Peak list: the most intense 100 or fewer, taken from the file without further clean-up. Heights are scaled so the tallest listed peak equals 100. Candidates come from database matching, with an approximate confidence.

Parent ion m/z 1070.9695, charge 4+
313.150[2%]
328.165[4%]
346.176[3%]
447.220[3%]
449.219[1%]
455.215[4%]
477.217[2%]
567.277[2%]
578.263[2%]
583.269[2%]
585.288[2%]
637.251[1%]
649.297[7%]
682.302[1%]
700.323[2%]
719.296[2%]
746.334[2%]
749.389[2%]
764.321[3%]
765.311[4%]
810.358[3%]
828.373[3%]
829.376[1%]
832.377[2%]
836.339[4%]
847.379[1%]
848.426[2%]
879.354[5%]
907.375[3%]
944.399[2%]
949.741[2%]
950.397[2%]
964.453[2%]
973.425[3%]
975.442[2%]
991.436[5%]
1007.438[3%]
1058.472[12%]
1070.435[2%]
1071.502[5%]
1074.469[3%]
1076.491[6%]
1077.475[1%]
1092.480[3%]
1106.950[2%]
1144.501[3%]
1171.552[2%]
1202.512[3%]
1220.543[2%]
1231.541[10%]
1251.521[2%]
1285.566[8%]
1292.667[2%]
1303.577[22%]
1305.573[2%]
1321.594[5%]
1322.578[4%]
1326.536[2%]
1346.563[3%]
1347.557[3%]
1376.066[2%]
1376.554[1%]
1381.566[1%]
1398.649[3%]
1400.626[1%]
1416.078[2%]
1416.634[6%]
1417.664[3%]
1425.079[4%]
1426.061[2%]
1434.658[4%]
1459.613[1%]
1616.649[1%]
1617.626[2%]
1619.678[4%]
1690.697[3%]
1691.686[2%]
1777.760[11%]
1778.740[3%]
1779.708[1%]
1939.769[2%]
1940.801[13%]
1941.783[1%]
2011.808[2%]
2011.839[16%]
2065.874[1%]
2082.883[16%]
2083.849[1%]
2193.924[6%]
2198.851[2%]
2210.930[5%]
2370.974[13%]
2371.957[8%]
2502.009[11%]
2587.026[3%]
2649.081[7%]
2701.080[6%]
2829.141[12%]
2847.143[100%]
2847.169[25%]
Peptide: SGTPELDQYTQTIPTFMC[+57.0215]QAAYSAC[+57.0215]IDSHKDDAMGQDK (0.99)
Calculated mass: 4279.8443 Da
Cleavages seen: 27 of 37
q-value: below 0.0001
Protein: DUF7707 domain-containing protein (SMACR_04937, A0A8S8ZJC3)
Observed mass: 4279.849 Da
Order taken from the database: S1-L6, P14-T15, C25-I26, G35-K38
Peak annotations: 447.220 [y4], 578.263 [y5], 649.297 [y6], 764.321 [y7], 879.354 [y8], 1007.438 [y9], 1144.501 [y10], 1231.541 [y11], 1346.563 [y12], 1619.678 [y14], 810.358 [y14++], 1690.697 [y15], 1777.760 [y16], 1940.801 [y17], 2011.839 [y18], 2082.883 [y19], 2210.930 [y20], 2370.974 [y21], 2502.009 [y22], 1251.521 [y22++], 2649.081 [y23], 2847.169 [y25], 949.741 [y25+++], 585.288 [b6], 700.323 [b7], 828.373 [b8], 991.436 [b9], 1092.480 [b10], 1220.543 [b11], 1321.594 [b12], 1434.658 [b13], 2065.874 [y19-NH3], 2193.924 [y20-NH3], 2829.141 [y25-H2O], 567.277 [b6-H2O], 682.302 [b7-H2O], 973.425 [b9-H2O], 1074.469 [b10-H2O], 1202.512 [b11-H2O], 1303.577 [b12-H2O], 1417.664 [b13-NH3], 328.165 [int PTF-H2O], 346.176 [int PTF], 455.215 [int PELD], 477.217 [int PTFM], 583.269 [int PELDQ], 637.251 [int PTFMC[+57.0215]], 746.334 [int PELDQY], 829.376 [b8 13C], 1347.557 [y12 13C], 1691.686 [y15 13C]

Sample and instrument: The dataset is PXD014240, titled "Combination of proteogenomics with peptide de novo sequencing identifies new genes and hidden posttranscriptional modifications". The sample material stems from Sordaria macrospora. The sample: strain: R19027 (wild type); genotype: wild type; genome: PRJNA391581; material: mycelium; time: 7 days; medium: BMM liquid medium; method: trypsin digestion, pH 8. Proteolysis: trypsin.